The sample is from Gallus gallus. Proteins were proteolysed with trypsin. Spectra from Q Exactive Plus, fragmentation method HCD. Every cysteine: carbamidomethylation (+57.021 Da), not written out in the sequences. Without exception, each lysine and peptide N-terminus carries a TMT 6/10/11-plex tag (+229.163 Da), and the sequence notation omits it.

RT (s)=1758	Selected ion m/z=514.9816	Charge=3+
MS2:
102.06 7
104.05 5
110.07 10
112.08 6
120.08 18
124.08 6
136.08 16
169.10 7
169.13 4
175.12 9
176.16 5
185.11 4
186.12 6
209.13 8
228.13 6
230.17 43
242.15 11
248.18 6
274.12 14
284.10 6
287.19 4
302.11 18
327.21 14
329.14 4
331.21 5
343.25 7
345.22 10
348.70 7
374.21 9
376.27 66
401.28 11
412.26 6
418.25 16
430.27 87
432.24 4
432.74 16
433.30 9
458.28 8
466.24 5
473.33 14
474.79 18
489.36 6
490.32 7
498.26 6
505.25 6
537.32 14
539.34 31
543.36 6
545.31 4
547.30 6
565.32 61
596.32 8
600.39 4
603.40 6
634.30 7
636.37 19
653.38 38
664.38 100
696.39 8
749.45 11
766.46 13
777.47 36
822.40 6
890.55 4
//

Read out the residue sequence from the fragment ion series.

Charge 3+ and m/z 514.9816 put the neutral mass of the precursor at 1541.923 Da.

y ladder from the C-terminus, baseline water + proton = 19.018:
y1 376.27: +357.25 = K(+229.16)
y2 539.34: +163.07 = Y
y3 653.38: +114.04 = N
y4 766.46: +113.08 = L/I
Delta (MH+ - last y): 776.47 = an unresolved gap

b ladder, read from the N-terminal end, beginning with a proton (1.007):
b1 331.21: +330.20 = T with the terminal +229.16
b2 418.25: +87.04 = S
b3 565.32: +147.07 = F
b4 664.38: +99.06 = V
b5 777.47: +113.09 = L/I
b6 890.55: +113.08 = L/I
From the end of the b ladder to the whole peptide (MH+, less water): 634.37 = an unresolved gap

Matched peptide: TSFVILNYK. Calculated mass: 1541.922 Da. Telling L from I takes more than these masses.

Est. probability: 0.99
Peak labels:
mz,ion
120.08,imm. F
136.08,imm. Y
228.13,int LN
230.17,cleaved tag
331.21,b1+
376.27,y1+
418.25,b2+
537.32,a3+
539.34,y2+
547.30,b3-H2O+
565.32,b3+
653.38,y3+
664.38,b4+
749.45,y4-NH3+
766.46,y4+
777.47,b5+
890.55,b6+